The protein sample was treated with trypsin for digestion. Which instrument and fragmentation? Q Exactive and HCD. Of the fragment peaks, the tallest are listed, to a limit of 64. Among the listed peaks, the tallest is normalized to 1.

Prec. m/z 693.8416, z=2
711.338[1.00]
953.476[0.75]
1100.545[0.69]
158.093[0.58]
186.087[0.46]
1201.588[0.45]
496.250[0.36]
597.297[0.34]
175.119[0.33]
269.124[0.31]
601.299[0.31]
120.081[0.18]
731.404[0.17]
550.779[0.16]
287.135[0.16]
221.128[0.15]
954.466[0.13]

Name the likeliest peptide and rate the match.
{"NATFK(+114.04)NTGTYR": "99%"}

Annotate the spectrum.
120.081 → imm F
158.093 → a2
175.119 → y1
186.087 → b2
269.124 → b3-H2O
287.135 → b3
496.250 → y4
550.779 → y8++
597.297 → y5
601.299 → y9++
711.338 → y6
953.476 → y7
1100.545 → y8
1201.588 → y9

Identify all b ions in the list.
b2 and b3.

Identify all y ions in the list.
y1, y4, y5, y6, y7, y8 and y9.